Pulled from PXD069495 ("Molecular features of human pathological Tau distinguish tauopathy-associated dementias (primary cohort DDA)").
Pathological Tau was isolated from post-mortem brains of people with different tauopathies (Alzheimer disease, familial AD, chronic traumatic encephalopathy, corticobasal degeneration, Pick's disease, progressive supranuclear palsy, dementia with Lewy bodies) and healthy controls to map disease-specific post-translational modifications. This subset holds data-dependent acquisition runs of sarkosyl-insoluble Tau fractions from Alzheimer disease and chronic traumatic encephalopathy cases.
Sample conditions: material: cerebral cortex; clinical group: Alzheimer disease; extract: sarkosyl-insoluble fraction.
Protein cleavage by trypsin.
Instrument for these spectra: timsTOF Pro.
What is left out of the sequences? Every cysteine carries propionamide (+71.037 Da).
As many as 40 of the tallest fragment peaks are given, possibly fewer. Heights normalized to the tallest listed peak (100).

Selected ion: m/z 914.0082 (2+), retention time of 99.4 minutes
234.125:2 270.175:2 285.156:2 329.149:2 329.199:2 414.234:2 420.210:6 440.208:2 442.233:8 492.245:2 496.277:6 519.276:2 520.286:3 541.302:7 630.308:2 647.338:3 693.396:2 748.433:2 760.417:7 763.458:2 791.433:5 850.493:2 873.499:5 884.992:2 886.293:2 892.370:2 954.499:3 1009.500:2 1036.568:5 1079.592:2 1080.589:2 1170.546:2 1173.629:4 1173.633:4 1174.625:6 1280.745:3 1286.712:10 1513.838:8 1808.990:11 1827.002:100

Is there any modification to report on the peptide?
No.

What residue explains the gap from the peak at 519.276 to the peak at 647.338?
Spacing 128.062 -> glutamine (Q), residue mass 128.059.

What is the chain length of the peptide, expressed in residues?
Length: 17 residues.

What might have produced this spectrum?
EAIGAVIHYLLQVGSEK
Confidence: high, 99%

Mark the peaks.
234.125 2 unknown
270.175 2 unknown
285.156 2 int. QVG
329.149 2 unknown
329.199 2 unknown
414.234 2 a5
420.210 6 y4
440.208 2 unknown
442.233 8 b5
492.245 2 unknown
496.277 6 unknown
519.276 2 y5
520.286 3 unknown
541.302 7 b6
630.308 2 y6-NH3
647.338 3 y6
693.396 2 y12++
748.433 2 unknown
760.417 7 y7
763.458 2 unknown
791.433 5 b8
850.493 2 unknown
873.499 5 y8
884.992 2 unknown
886.293 2 unknown
892.370 2 unknown
954.499 3 b9
1009.500 2 unknown
1036.568 5 y9
1079.592 2 unknown
1080.589 2 unknown
1170.546 2 unknown
1173.629 4 y10
1173.633 4 unknown
1174.625 6 unknown
1280.745 3 unknown
1286.712 10 y11
1513.838 8 y14
1808.990 11 unknown
1827.002 100 precursor

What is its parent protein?
Neurochondrin (NCDN, Q9UBB6), residues 370 to 386.

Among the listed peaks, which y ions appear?
y4, y5, y6, y7, y8, y9, y10, y11, y12 and y14.

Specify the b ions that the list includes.
b5, b6, b8 and b9.